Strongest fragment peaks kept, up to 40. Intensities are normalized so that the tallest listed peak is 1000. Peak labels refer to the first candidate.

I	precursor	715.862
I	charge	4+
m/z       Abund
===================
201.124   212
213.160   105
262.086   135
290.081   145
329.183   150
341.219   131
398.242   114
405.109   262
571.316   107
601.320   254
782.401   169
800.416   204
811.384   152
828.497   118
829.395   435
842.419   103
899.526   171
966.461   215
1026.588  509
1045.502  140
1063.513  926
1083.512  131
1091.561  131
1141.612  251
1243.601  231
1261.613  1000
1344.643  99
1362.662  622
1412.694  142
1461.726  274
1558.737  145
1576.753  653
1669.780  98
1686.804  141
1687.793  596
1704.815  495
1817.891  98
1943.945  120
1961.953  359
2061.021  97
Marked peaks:
| m/z | ion |
|---|---|
| 341.219 | y3 +PPK |
| 829.395 | y7 |
| 966.461 | y8 +H |
| 1063.513 | y9 +P |
| 1261.613 | y11 +PT |
| 1362.662 | y12 +T |
| 1461.726 | y13 +V |
| 1576.753 | y14 +D |
| 1704.815 | y15 +Q |
| 1817.891 | y16 +I |
| 1961.953 | y18 +GS |
| 2061.021 | y19 +V |
| 201.124 | b2 +SL |
| 329.183 | b3 +Q |
| 800.416 | b8 |
| 1243.601 | y11-H2O |
| 1344.643 | y12-H2O |
| 1558.737 | y14-H2O |
| 1686.804 | y15-H2O |
| 1687.793 | y15-NH3 |
| 1943.945 | y18-H2O |
| 782.401 | b8-H2O |
Call: SLQATGLEVGSIQDVTPTPHN(deam)GC(cam)RPPK
Reliability: 95%
Modified residues: deamidation on N21 and carbamidomethylation on C23
Chemical formula: C121H198N36O42S
Share of listed intensity explained: 71%
Bonds covered: 14 of 26
Protein: Small ribosomal subunit protein uS11 (rpsK, A0ABY3Z3S2)
Species: Streptomyces rimosus
Observed mass: 2859.419 Da
Order not fixed by the main ion series: S1-L2, A4-E8, G10-S11, P17-T18, N21-R24, P25-K27

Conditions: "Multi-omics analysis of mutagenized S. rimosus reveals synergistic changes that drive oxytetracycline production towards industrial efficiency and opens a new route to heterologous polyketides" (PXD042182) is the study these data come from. Sampled organism(s): Streptomyces rimosus subsp. rimosus. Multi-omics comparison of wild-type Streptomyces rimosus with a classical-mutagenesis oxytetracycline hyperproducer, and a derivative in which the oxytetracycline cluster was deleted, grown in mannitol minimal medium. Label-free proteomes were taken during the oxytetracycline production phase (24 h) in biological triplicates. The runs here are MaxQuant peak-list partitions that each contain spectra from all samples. Sample conditions: material: cells. The digestion used trypsin. Acquisition was done on Q Exactive HF. Charge deconvolution was applied to those fragments whose charge was readable.